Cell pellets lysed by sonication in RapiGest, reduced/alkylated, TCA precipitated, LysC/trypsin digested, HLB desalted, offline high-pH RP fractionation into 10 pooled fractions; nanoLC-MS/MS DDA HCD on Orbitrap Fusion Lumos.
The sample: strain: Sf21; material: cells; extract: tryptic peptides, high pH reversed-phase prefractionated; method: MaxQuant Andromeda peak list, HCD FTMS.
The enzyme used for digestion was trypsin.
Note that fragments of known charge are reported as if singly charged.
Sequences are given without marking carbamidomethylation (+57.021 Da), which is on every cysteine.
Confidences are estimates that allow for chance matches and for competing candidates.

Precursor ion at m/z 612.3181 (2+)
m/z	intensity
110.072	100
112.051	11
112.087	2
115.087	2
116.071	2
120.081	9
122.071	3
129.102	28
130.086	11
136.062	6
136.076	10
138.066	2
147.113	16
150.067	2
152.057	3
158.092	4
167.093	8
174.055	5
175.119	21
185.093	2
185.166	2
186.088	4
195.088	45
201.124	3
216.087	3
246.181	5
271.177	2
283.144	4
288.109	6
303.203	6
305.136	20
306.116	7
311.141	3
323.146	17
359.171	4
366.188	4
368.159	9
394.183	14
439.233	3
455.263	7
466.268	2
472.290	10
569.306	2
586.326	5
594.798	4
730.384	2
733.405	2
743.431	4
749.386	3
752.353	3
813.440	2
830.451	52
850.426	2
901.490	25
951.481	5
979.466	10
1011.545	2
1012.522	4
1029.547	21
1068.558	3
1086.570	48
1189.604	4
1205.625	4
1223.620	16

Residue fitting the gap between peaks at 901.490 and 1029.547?
Delta = 128.057; match: glutamine (Q) (residue mass 128.059).

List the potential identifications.
HGQAPFNPSIR (99%)

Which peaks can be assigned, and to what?
110.072: imm. H; 112.087: imm. R-NH3; 120.081: imm. F; 158.092: y1-NH3; 167.093: a2; 175.119: y1; 185.093: int(PS); 186.088: int(GQ); 195.088: b2; 201.124: int(SI); 271.177: y2-NH3; 305.136: b3-H2O; 306.116: b3-NH3; 311.141: b6-NH3²⁺; 323.146: b3; 359.171: int(PFN); 366.188: a4; 394.183: b4; 455.263: y4-NH3; 472.290: y4; 569.306: y5-NH3; 586.326: y5; 733.405: y6; 752.353: b7; 830.451: y7; 901.490: y8; 1011.545: y9-H2O; 1012.522: y9-NH3; 1029.547: y9; 1068.558: y10-H2O; 1086.570: y10; 1223.620: prec